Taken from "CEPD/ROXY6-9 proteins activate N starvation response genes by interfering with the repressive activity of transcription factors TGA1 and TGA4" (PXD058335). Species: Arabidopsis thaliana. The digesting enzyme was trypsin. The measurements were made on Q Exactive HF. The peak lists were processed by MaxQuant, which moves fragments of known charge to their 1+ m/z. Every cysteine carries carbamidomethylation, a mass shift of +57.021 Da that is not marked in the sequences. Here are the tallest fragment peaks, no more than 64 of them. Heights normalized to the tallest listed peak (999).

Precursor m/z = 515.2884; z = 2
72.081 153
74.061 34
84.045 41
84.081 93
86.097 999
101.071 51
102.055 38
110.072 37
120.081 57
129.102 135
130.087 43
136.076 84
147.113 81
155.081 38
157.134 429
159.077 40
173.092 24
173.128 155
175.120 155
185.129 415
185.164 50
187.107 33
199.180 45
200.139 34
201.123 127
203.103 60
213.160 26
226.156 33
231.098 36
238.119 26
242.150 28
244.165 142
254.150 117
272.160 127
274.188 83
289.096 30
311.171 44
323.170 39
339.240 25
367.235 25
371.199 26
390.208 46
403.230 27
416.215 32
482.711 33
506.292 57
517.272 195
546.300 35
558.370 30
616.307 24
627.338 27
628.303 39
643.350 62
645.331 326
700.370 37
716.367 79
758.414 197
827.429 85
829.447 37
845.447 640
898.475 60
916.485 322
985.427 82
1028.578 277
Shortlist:
1) IASLQNEVR [firm, 99%]
Modifications: none; Elemental formula: C43H76N14O15; Monoisotopic mass: 1028.5615 Da; Precursor error: +0.8 ppm; Share of listed intensity explained: 71%; Cleavages seen: 8 of 8; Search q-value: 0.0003; Stretches of unproven order: none
Marked peaks: Imm-V = 72.081 | Imm-E-18 = 84.045 | Imm-L/I = 86.097 | Imm-Q = 101.071 | Imm-E = 102.055 | a2 = 157.134 | internal-AS = 159.077 | internal-SL-28 = 173.128 | y1 = 175.120 | b2 = 185.129 | internal-SL = 201.123 | internal-LQ = 242.150 | a3 = 244.165 | b3-18 = 254.150 | b3 = 272.160 | y2 = 274.188 | y5(2+) = 323.170 | b4-18 = 367.235 | y6-17(2+) = 371.199 | y3 = 403.230 | y4 = 517.272 | y5-17 = 628.303 | y5 = 645.331 | y6 = 758.414 | y7 = 845.447 | y8-18 = 898.475 | y8 = 916.485